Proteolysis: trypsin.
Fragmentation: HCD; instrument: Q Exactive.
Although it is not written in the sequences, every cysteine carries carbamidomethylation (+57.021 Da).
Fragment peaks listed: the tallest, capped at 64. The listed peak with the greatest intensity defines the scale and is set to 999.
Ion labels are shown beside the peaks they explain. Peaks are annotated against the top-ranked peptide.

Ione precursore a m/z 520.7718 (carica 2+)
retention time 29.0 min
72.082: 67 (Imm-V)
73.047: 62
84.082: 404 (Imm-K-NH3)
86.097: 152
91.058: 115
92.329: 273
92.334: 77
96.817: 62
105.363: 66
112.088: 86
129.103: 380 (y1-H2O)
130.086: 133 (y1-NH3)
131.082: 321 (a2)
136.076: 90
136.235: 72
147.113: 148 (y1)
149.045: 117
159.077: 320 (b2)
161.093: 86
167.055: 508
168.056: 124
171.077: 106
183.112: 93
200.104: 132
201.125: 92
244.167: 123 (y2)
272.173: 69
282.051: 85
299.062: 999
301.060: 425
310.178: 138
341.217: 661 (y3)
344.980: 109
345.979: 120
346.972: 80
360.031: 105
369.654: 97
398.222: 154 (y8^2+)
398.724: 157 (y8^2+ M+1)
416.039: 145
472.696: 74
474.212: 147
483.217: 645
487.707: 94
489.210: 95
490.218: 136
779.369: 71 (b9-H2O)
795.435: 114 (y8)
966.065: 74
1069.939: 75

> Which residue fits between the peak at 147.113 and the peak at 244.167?
Spacing 97.054 -> proline (P), residue mass 97.053.

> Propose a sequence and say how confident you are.
SASPGNSVPPK (prob. 90%)

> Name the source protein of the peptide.
Mitochondrial inner membrane m-AAA protease component AFG3L1 (Afg3l1, Q920A7), residues 89 to 99.

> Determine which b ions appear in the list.
b2.

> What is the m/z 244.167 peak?
The signal at m/z 244.167 is annotated y2: the last 2 residues (PK), charge 1+.